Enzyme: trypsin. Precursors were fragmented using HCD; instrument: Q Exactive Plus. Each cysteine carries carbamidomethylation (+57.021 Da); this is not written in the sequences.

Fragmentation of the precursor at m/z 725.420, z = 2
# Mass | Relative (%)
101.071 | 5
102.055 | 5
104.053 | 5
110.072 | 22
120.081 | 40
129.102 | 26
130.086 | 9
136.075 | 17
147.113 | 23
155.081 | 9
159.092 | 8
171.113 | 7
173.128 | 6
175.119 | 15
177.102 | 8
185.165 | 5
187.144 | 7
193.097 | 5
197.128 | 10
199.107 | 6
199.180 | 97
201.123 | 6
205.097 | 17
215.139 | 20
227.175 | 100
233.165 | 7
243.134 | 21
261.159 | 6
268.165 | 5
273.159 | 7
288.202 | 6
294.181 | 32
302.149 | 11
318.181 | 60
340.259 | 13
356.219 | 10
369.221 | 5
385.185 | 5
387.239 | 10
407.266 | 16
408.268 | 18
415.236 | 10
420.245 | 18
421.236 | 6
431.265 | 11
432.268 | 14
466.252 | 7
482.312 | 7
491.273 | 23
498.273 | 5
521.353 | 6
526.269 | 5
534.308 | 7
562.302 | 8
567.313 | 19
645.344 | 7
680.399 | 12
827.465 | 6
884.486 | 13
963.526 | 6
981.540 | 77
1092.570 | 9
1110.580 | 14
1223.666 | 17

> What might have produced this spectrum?
- IIIEPGFLFTTAK [0.99]

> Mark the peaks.
102.055 E immonium
120.081 F immonium
129.102 y1-H2O
130.086 y1-NH3
147.113 y1
155.081 int PG
177.102 int GF-CO
199.180 a2
201.123 y2-NH3
205.097 int GF
215.139 int IE-CO
227.175 b2
233.165 int FL-CO
243.134 int IE
261.159 int FL
302.149 int PGF
318.181 int GFL
340.259 b3
356.219 int IIE
415.236 int PGFL
420.245 y4
491.273 y9++
562.302 int PGFLF
567.313 y5
680.399 y6
827.465 y7
884.486 y8
963.526 y9-H2O
981.540 y9
1092.570 y10-H2O
1110.580 y10
1223.666 y11

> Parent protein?
Microtubule cross-linking factor 2 (MTCL2, O94964), residues 1274 to 1286.

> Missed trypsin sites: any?
No.